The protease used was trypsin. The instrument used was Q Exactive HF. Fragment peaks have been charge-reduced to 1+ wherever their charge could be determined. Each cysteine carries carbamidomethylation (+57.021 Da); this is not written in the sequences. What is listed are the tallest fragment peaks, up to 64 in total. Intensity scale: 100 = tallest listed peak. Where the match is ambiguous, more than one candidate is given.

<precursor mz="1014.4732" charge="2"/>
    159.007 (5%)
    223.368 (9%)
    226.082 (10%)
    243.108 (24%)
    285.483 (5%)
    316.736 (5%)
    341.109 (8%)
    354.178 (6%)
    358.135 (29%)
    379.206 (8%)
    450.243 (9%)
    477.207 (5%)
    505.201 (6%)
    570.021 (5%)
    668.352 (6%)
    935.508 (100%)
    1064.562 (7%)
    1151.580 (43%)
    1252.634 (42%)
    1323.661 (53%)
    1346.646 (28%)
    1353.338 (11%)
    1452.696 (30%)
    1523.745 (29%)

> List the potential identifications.
1. NQDFAEATSEPGLAFAFGR (confident)

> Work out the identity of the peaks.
{"y9": 935.508, "y13": 1323.661, "y11": 1151.580, "y12": 1252.634, "y14": 1452.696, "b3": 358.135, "y15": 1523.745, "b2": 243.108, "b2-NH3": 226.082, "y4": 450.243, "b3-NH3": 341.109, "y3": 379.206, "y10": 1064.562, "b4": 505.201, "y6": 668.352, "a4": 477.207}

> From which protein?
Peptidase A1 domain-containing protein (BJF96_g4159, A0A2J8CLK8), residues 168 to 186.